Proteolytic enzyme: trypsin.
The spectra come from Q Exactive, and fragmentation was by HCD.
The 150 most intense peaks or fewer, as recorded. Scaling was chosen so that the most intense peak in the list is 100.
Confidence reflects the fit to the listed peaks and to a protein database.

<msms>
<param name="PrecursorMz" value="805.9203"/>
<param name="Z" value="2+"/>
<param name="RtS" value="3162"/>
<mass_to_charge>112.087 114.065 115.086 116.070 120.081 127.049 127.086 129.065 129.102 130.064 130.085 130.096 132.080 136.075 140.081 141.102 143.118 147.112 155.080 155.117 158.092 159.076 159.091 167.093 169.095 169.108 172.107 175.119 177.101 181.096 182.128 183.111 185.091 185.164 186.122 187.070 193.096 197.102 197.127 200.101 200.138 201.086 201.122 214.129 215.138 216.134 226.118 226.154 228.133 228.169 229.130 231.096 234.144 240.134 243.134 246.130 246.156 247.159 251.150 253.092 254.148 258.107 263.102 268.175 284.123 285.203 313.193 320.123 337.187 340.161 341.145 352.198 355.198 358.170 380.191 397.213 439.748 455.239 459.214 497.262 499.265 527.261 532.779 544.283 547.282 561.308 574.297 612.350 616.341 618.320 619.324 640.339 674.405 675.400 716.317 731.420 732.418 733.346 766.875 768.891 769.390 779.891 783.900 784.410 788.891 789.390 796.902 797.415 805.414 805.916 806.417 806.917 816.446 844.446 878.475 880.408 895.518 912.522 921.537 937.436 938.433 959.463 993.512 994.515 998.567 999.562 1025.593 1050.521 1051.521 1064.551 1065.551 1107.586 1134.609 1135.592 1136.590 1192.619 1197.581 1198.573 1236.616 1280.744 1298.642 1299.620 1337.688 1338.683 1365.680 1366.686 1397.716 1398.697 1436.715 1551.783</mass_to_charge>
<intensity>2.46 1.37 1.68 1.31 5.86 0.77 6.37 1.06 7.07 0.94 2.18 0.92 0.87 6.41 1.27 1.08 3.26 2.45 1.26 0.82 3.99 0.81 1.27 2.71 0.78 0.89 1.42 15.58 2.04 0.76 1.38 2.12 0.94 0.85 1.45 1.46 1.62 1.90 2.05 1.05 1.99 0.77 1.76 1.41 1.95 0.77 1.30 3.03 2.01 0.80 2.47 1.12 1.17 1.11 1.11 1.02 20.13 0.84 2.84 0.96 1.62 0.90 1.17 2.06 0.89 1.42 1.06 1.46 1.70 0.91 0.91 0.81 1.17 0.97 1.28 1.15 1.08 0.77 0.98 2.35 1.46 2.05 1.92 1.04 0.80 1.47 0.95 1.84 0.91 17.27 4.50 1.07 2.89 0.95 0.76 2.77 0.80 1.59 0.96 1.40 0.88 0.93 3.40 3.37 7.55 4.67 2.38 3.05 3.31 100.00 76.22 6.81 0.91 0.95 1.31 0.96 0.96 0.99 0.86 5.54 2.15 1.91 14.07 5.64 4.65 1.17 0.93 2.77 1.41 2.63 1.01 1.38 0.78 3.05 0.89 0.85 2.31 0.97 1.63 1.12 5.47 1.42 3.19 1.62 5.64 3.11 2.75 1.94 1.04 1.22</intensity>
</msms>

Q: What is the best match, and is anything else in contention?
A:
1. [Carbamidomethyl]-RVTFLGFDAATEAR | 85%

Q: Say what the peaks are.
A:
m/z 112.087: immonium R-NH3
m/z 120.081: immonium F
m/z 158.092: y_1-NH3
m/z 159.076: internal DA-CO
m/z 175.119: y_1
m/z 183.111: internal VT-H2O
m/z 187.070: internal DA
m/z 201.086: internal EA
m/z 201.122: internal VT
m/z 214.129: b_1
m/z 229.130: y_2-NH3
m/z 231.096: internal TE
m/z 246.156: y_2
m/z 247.159: y_2 13C
m/z 258.107: internal DAA
m/z 263.102: internal FD
m/z 285.203: a_2
m/z 320.123: internal GFD
m/z 358.170: y_3-NH3
m/z 439.748: b_7^2+
m/z 459.214: y_4-NH3
m/z 497.262: b_8^2+
m/z 532.779: b_9^2+
m/z 544.283: b_4-NH3
m/z 547.282: y_5
m/z 561.308: b_4
m/z 618.320: y_6
m/z 619.324: y_6 13C
m/z 674.405: b_5
m/z 716.317: y_7-NH3
m/z 731.420: b_6
m/z 732.418: b_6 13C
m/z 733.346: y_7
m/z 796.902: parent-H2O^2+
m/z 805.916: parent^2+
m/z 806.417: parent^2+ 13C
m/z 806.917: parent^2+ 13C2
m/z 880.408: y_8
m/z 937.436: y_9
m/z 938.433: y_9 13C
m/z 993.512: b_8
m/z 994.515: b_8 13C
m/z 1050.521: y_10
m/z 1051.521: y_10 13C
m/z 1064.551: b_9
m/z 1065.551: b_9 13C
m/z 1107.586: a_10
m/z 1135.592: b_10
m/z 1136.590: b_10 13C
m/z 1197.581: y_11
m/z 1298.642: y_12
m/z 1337.688: a_12
m/z 1338.683: a_12 13C
m/z 1365.680: b_12
m/z 1366.686: b_12 13C
m/z 1397.716: y_13
m/z 1436.715: b_13

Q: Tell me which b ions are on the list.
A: b1, b4, b5, b6, b7, b8, b9, b10, b12 and b13.

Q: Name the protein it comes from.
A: UPF0304 protein YfbU (yfbU, Q8XCV1), residues 89 to 102.

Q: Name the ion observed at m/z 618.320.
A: You are looking at y_6 at m/z 618.320, which corresponds to the last 6 residues (AATEAR), charge 1+.

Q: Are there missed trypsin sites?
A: The chain stayed uncut after R1, which makes 1.